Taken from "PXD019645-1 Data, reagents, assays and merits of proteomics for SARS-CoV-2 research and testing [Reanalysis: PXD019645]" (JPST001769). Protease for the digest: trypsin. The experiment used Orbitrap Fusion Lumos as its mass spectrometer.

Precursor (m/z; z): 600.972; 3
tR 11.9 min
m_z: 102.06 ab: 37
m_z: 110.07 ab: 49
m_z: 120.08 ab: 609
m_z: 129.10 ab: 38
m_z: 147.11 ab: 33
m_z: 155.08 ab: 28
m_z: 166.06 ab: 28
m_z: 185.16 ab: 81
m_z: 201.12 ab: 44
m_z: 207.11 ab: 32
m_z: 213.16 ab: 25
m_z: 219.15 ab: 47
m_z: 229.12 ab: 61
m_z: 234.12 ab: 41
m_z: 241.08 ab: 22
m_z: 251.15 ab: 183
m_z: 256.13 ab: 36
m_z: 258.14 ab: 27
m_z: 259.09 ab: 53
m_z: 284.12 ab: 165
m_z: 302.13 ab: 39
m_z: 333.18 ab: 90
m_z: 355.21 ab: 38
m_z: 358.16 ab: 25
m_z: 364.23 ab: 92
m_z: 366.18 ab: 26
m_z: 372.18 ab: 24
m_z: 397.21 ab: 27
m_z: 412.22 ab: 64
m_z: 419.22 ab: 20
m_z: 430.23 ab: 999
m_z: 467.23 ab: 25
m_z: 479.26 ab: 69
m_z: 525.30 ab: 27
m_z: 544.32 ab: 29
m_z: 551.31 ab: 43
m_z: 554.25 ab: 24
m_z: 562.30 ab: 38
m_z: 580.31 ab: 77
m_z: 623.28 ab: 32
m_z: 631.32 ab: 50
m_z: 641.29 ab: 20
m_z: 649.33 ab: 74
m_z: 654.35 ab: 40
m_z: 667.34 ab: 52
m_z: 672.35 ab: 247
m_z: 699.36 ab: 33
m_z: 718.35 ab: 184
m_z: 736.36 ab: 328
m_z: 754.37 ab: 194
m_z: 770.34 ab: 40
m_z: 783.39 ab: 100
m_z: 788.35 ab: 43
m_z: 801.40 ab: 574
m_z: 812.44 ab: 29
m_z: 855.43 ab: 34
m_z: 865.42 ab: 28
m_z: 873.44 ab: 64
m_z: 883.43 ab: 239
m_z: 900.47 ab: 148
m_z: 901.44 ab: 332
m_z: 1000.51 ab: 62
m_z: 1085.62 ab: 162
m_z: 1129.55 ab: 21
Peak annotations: 147.11 = y1 +K | 333.18 = y3 +GE | 430.23 = y4 +P | 672.35 = y6 +EL | 801.40 = y7 +E | 900.47 = y8 +V | 251.15 = b2 +IH | 364.23 = b3 +L | 479.26 = b4 +D | 580.31 = b5 +T | 667.34 = b6 +S | 754.37 = b7 +S | 901.44 = b8 +F | 1000.51 = b9 +V | 1129.55 = b10 +E | 129.10 = y1-18 | 258.14 = y2-18 | 412.22 = y4-18 | 525.30 = y5-18 | 654.35 = y6-18 | 783.39 = y7-18 | 562.30 = b5-18 | 649.33 = b6-18 | 736.36 = b7-18 | 883.43 = b8-18 | 873.44 = a8 | 155.08 = internal PG | 201.12 = internal LD-28 | 229.12 = internal LD | 241.08 = internal EE-18 | 259.09 = internal EE | 284.12 = internal PGE | 358.16 = internal VEE | 366.18 = internal HLD | 397.21 = internal ELPG | 102.06 = Imm-E | 110.07 = Imm-H | 120.08 = Imm-F
Proposed sequence: IHLDTSSFVEELPGEK (very high, 99%)
PTMs: none
Molecular formula: C80H125N19O28
Calculated monoisotopic mass: 1799.8941 Da
Share of listed intensity explained: 82%
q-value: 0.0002
Measured neutral mass: 1799.894 Da
Stretches of unproven order: I1-H2, E11-L12, G14-E15